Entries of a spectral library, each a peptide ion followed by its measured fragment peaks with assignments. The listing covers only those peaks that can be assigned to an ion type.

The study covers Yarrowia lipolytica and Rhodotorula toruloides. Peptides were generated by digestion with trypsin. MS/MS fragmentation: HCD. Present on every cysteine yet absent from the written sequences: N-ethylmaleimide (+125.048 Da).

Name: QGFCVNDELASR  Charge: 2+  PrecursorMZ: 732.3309
120.080=9.1 = immonium F, 175.118=6.5 = y1, 186.086=5.6 = b2, 333.152=6.3 = b3, 333.189=8.2 = y3
446.270=8.4 = y4, 544.181=5.6 = b4-17, 690.340=11.1 = y6, 723.332=100.0 = parent-18^2, 804.385=48.8 = y7
903.452=15.5 = y8, 1131.514=26.1 = y9, 1278.568=8.8 = y10, 1335.612=8.8 = y11
Estimated confidence: very strong, 99%